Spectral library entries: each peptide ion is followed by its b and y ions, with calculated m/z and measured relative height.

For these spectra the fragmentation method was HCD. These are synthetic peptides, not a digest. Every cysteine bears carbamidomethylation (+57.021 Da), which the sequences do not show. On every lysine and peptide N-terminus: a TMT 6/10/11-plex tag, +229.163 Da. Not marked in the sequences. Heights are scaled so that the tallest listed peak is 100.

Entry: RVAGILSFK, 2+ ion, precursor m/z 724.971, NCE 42
376.2757	100	y1
386.2713	91	b1
485.3397	12	b2
523.3442	41	y2
556.3768	8	b3
610.3762	59	y3
613.3983	16	b4
723.4603	38	y4
726.4824	15	b5
836.5443	7	y5
839.5665	11	b6
893.5658	24	y6
926.5984	8	b7
964.6029	30	y7
1063.6713	25	y8
1073.6669	13	b8

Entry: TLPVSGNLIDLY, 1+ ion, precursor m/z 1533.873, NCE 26
331.2179	5	b1
444.3019	28	b2
541.3547	1	b3
640.4232	24	b4
727.4551	15	b5
784.4766	8	b6
898.5195	18	b7
1011.6036	41	b8
1090.5779	33	y10
1124.6876	63	b9
1203.6620	10	y11
1239.7146	100	b10
1352.7987	71	b11

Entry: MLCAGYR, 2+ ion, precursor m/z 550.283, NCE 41
175.1190	100	y1
338.1823	7	y2
361.2107	55	b1
395.2037	10	y3
466.2408	16	y4
474.2948	48	b2
626.2715	18	y5
634.3254	54	b3
705.3625	26	b4
739.3556	26	y6
762.3840	52	b5

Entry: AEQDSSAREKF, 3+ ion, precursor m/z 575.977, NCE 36
166.0863	5	y1
301.2073	4	b1
430.2499	9	b2
523.3442	10	y2
527.2982	100	y7++
537.7725	4	b8++
558.3085	7	b3
584.8116	2	y8++
602.2938	2	b9++
648.8409	10	y9++
652.3867	17	y3
673.3354	62	b4
713.3622	11	y10++
760.3675	7	b5
847.3995	7	b6
918.4366	4	b7

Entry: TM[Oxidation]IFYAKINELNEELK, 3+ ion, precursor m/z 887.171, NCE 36
331.2179	69	b1
376.2757	100	y1
478.2533	19	b2
489.3598	56	y2
591.3373	12	b3
618.4024	44	y3
665.3857	25	b7++
721.9277	19	b8++
738.4058	12	b4
747.4450	56	y4
778.9492	12	b9++
843.4705	44	b10++
844.5034	31	y10++
861.4879	62	y5
880.0219	31	y11++
900.0125	12	b11++
901.4691	12	b5
961.5536	31	y12++
972.5062	6	b6
974.5720	62	y6
1021.5553	6	b13++
1035.0878	44	y13++
1086.0765	19	b14++
1091.6299	19	y14++
1103.6146	25	y7
1142.6187	12	b15++
1217.6575	69	y8
1330.7416	38	y9